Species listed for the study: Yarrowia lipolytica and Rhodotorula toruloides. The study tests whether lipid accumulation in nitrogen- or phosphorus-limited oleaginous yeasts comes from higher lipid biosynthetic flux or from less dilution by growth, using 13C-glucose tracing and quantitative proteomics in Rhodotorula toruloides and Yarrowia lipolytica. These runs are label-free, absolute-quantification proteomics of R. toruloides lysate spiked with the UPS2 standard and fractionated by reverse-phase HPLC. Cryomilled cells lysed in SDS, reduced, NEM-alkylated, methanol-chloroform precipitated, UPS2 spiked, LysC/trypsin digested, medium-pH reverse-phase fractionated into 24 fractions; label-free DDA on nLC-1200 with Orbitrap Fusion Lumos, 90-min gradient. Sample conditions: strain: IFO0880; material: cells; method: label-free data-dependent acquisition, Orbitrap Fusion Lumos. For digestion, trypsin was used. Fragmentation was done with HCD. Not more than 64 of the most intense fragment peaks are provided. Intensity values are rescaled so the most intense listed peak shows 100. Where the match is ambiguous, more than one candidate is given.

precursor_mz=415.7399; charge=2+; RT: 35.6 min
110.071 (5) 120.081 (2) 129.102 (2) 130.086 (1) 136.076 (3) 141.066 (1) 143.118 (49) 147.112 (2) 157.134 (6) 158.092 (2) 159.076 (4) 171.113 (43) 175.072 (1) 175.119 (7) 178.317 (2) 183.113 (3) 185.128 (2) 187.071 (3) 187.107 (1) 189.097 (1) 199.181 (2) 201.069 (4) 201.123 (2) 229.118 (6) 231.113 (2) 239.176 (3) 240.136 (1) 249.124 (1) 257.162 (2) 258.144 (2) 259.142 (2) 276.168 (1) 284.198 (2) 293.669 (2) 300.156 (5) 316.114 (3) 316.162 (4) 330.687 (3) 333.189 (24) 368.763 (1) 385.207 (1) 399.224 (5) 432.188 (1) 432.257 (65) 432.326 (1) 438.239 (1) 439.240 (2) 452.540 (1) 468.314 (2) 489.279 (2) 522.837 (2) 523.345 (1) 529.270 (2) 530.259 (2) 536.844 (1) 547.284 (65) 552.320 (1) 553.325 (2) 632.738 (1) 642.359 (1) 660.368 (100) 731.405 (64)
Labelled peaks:
141.066	GT-H2O internal
143.118	a2
157.134	AL-CO internal
158.092	y1-NH3
159.076	GT internal
171.113	b2
175.119	y1
185.128	AL internal
201.123	LD-CO internal
229.118	LD internal
240.136	VGT-H2O internal
258.144	VGT internal
259.142	y2-NH3
276.168	y2
284.198	b3
300.156	ALD internal
316.162	y3-NH3
330.687	y6++
333.189	y3
385.207	LDVG internal
399.224	b4
432.257	y4
529.270	y5-H2O
530.259	y5-NH3
547.284	y5
642.359	y6-H2O
660.368	y6
731.405	y7
Possible identities:
* VALDVGTR, probability 99%
Chemical formula: C35H63N11O12; Theoretical neutral mass: 829.4658 Da; Precursor mass error: -0.6 ppm; Bond coverage: 7 of 7